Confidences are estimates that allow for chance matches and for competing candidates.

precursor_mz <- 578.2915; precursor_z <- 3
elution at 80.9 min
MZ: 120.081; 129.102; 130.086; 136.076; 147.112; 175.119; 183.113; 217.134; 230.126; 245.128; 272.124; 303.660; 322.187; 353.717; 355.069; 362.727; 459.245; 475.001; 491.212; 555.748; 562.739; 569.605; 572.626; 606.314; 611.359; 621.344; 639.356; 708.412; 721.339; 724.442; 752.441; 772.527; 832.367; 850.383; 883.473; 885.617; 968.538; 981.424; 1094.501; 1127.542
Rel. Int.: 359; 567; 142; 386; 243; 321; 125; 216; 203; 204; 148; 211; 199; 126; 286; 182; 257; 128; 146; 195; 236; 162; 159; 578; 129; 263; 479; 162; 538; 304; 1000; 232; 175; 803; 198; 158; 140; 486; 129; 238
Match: AGVRGPTLMEDFHFR
Confidence in the match: high
Calculated monoisotopic mass: 1731.8515 Da; Explained intensity: 63%; Backbone bonds with an ion: 8 of 14; Protein: Catalase (BATR1942_17545, A0ABM5M350); Protein positions: 48-62; Organism: Bacillus atrophaeus
Identified fragments:
b8	752.44
y6	850.38
y4	606.31
y5	721.34
y7	981.42
b7	639.36
immonium F	120.08
y1	175.12
a8	724.44
b7-H2O	621.34
y3	459.25
b11	1127.54
y4(2+)	303.66
y3(2+)	230.13
y2	322.19
b9	883.47
y6-H2O	832.37
y7(2+)	491.21
a7	611.36
y8	1094.50

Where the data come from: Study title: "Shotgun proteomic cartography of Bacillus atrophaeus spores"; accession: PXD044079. Organism: Bacillus atrophaeus ATCC 9372. Experimental condition: strain: ATCC 9372; material: spores; extract: SDS-PAGE single band, trypsin digest. Proteolysis was carried out with trypsin. Measured on Q Exactive HF.